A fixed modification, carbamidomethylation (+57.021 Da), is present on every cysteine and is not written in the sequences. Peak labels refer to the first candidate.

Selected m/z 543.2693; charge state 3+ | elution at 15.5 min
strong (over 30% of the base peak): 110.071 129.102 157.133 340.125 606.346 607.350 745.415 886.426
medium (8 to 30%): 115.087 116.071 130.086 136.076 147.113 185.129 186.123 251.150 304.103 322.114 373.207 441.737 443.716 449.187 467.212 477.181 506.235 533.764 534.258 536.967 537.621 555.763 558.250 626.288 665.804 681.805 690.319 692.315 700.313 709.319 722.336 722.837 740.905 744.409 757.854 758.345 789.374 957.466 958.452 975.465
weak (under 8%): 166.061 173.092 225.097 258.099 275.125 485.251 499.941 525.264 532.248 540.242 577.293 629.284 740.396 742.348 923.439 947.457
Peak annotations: y(1) 147.11, y(6) 577.29, y(7) 692.32, y(8) 789.37, y(9) 886.43, y(9)++ 443.72, y(10) 957.47, y(15)++ 722.34, y(16)++ 757.85, b(2) 185.13, y(1)-H2O 129.10, y(1)-NH3 130.09, y(2)-H2O 186.12, a(2) 157.13, y(15)++ 13C 722.84
Putative peptide: LADGEGKAPPN[Deamidated]GNTTGK
Confidence: confident
Modified residues: deamidation on N11
Precursor mass error: +0.7 ppm
Explained intensity: 26%
Cleavages seen: 8 of 16
Protein: FERM and PDZ domain-containing protein 4 (FRMPD4, Q14CM0)
Position in protein: 1031-1047
Protein's organism: Homo sapiens
Observed mass: 1626.786 Da

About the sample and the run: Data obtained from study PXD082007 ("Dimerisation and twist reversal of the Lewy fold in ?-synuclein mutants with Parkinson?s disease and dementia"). The sample is from Homo sapiens. Conditions of this sample: material: brain; extract: sarkosyl-insoluble fraction; clinical group: Parkinson's disease; method: label-free LC-MS/MS, Q Exactive Plus. Cleavage enzyme: trypsin. The method of fragmentation was HCD.